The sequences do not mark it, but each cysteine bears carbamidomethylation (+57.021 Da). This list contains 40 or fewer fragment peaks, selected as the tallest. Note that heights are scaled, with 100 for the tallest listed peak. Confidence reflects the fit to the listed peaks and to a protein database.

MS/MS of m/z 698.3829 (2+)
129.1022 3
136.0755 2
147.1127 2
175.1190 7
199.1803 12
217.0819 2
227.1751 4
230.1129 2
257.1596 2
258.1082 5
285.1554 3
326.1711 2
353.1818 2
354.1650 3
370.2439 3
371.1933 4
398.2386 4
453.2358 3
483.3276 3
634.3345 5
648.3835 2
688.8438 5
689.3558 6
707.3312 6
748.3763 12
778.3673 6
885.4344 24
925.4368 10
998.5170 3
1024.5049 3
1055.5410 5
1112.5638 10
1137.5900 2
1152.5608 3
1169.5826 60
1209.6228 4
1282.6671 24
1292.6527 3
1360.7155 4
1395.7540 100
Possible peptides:
1) LLGGGLHNSCIVR	99%
Molecular formula: C59H102N20O17S; Theoretical neutral mass: 1394.7453 Da; Precursor error: +4.3 ppm; Intensity explained: 78%; Bonds covered: 9 of 12; From protein: T-complex protein 1 subunit theta (CCT8, Q94K05); Protein positions: 210-222; Residues the ladder does not order: S9-V12
Fragment matches: 175.1190: y1 | 634.3345: y5 | 748.3763: y6 | 885.4344: y7 | 998.5170: y8 | 1055.5410: y9 | 1112.5638: y10 | 1169.5826: y11 | 1282.6671: y12 | 227.1751: b2 | 398.2386: b5 | 648.3835: b7 | 257.1596: y2-NH3 | 370.2439: y3-NH3 | 1152.5608: y11-NH3 | 199.1803: a2 | 1395.7540: prec | 285.1554: LGGG internal

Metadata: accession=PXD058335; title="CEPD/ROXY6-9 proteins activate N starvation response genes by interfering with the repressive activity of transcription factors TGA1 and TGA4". The origin of the sample is Arabidopsis thaliana. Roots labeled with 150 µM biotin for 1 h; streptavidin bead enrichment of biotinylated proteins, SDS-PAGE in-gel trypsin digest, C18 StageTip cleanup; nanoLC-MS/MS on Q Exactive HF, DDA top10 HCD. Sample conditions: strain: Col-0; material: root; treatment: biotin 150 µM, 1 h; extract: streptavidin pull-down of biotinylated proteins. Digest: trypsin. Mass spectrometer used: Q Exactive HF. Where isotope peaks gave a fragment's charge, it was converted to its singly charged m/z.